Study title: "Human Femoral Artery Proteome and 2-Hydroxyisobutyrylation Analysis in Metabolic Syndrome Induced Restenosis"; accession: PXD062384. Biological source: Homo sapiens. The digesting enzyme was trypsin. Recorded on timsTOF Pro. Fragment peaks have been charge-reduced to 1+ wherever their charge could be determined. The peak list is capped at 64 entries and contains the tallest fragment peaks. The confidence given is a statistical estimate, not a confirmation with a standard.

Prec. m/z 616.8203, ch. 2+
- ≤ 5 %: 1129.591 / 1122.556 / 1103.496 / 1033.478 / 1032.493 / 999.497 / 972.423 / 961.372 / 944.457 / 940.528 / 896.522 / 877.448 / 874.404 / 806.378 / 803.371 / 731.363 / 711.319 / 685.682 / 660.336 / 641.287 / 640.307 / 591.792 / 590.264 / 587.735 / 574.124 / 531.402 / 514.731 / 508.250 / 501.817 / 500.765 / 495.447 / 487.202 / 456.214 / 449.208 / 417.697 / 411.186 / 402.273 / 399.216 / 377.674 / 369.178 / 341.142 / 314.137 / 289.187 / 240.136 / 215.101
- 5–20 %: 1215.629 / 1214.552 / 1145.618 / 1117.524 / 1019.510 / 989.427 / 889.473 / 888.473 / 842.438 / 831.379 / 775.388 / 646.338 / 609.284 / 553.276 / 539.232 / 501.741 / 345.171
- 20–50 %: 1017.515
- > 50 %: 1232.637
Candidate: SKQ(deam)LEEDIAAK
ID confidence: high, 99%
Could also be: none close
Theoretical neutral mass: 1231.6296 Da
Explained intensity: 51%
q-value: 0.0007
Protein match: Isoform 6 of Tropomyosin alpha-1 chain (TPM1, P09493-6)
Taxon: Homo sapiens
Order not shown by the fragments: E6-D7, A10-K11
Explained peaks: 289.187 y3 | 345.171 b3 | 402.273 y4 | 487.202 internal LEED | 508.250 b9++ | 646.338 y6 | 775.388 y7 | 831.379 b7 | 888.473 y8 | 944.457 b8 | 999.497 y9-H2O | 1017.515 y9 | 1145.618 y10 | 1232.637 precursor